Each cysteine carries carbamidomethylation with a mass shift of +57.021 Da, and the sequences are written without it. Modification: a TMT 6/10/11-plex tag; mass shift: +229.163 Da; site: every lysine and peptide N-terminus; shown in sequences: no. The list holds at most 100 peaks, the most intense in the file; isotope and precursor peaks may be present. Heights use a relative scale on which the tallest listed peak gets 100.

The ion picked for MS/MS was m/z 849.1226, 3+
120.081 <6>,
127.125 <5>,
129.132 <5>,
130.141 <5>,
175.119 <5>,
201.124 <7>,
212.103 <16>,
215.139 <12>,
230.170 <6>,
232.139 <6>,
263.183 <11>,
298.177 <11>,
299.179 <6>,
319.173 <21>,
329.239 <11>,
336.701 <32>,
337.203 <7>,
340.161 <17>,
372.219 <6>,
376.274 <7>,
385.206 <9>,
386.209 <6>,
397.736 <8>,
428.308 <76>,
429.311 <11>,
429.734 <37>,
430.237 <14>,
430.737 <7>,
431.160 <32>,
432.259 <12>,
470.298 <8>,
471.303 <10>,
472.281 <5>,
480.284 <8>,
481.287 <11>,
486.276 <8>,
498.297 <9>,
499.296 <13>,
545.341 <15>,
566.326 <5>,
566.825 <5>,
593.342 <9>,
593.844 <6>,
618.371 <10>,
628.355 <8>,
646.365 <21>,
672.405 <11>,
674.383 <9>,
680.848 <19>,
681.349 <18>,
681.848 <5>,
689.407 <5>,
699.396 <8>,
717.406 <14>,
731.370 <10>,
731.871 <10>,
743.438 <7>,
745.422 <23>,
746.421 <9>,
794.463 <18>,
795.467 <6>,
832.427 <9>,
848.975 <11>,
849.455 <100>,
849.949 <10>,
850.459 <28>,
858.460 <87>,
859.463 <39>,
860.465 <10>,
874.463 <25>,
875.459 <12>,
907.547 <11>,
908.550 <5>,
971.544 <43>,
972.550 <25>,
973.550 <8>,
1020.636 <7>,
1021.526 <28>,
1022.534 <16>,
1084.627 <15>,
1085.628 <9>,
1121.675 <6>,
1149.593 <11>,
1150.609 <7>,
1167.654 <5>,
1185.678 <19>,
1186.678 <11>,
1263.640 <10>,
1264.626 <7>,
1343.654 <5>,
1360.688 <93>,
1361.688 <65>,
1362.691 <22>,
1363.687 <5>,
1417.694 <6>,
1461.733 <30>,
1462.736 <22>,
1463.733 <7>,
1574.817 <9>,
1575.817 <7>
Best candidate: VVPM(+15.99)ADIITPNQFEAELLSGR (0.99)
Modifications: oxidation on M4; Formula: C110[13C]4H186N27[15N]O35S; Backbone bonds with an ion: 18 of 20; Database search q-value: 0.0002
Matched peaks: 120.081 [immonium F] | 127.125 [reporter ion] | 129.132 [reporter ion] | 130.141 [reporter ion] | 175.119 [y1] | 201.124 [internal LS] | 212.103 [internal PN] | 215.139 [internal IT] | 230.170 [whole tag] | 232.139 [y2] | 319.173 [y3] | 329.239 [b1] | 340.161 [internal PNQ] | 428.308 [b2] | 429.311 [b2 13C] | 431.160 [internal PM(+15.99)AD] | 432.259 [y4] | 545.341 [y5] | 674.383 [y6] | 680.848 [y12^2+] | 681.349 [y12^2+ 13C] | 681.848 [y12^2+ 13C2] | 731.370 [y13^2+] | 731.871 [y13^2+ 13C] | 743.438 [b5] | 745.422 [y7] | 746.421 [y7 13C] | 794.463 [b6-CH4SO] | 795.467 [b6-CH4SO 13C] | 858.460 [b6] | 859.463 [b6 13C] | 860.465 [b6 13C2] | 874.463 [y8] | 907.547 [b7-CH4SO] | 908.550 [b7-CH4SO 13C] | 971.544 [b7] | 972.550 [b7 13C] | 973.550 [b7 13C2] | 1020.636 [b8-CH4SO] | 1021.526 [y9] | 1022.534 [y9 13C] | 1084.627 [b8] | 1085.628 [b8 13C] | 1121.675 [b9-CH4SO] | 1149.593 [y10] | 1185.678 [b9] | 1186.678 [b9 13C] | 1263.640 [y11] | 1343.654 [y12-NH3] | 1360.688 [y12] | 1361.688 [y12 13C] | 1362.691 [y12 13C2] | 1363.687 [y12 13C3] | 1461.733 [y13] | 1462.736 [y13 13C] | 1463.733 [y13 13C2] | 1574.817 [y14] | 1575.817 [y14 13C]

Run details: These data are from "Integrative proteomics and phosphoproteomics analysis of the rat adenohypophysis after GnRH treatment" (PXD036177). The origin of the sample is Rattus norvegicus. Sample conditions: material: adenohypophysis; multiplexed conditions: negative control and GnRH (gonadorelin) treated. Cleavage enzyme: trypsin. Instrument used: Q Exactive HF. Fragmentation used: HCD.